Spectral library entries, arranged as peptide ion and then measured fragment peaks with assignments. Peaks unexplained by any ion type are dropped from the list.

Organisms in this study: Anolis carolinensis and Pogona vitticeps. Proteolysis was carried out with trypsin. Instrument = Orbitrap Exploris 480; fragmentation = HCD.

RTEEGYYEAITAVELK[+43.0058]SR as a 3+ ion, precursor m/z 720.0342
1099.47   100 "b9"
136.08   91 "Y immonium"
946.54   87 "y8"
1028.44   74 "b8"
774.45   72 "y6"
736.33   59 "b6"
675.39   55 "y5"
899.39   54 "b7"
845.49   52 "y7"
546.34   42 "y4"
514.72   36 "b8²⁺"
757.43   30 "y6-NH3"
157.13   26 "AI-CO internal"
648.80   23 "b11-NH3²⁺"
550.24   21 "b9²⁺"
1212.57   21 "b10"
929.51   20 "y8-NH3"
648.30   20 "b11-H2O²⁺"
185.13   18 "AI internal"
262.15   18 "y2"
173.09   18 "TA internal"
433.25   17 "y3"
215.14   16 "IT internal"
175.12   15 "y1"
828.46   15 "y7-NH3"
1059.62   15 "y9"
1112.65   15 "y10-H2O"
171.11   14 "AV internal"
293.12   13 "YE internal"
450.20   12 "b7²⁺"
Conf.: 90%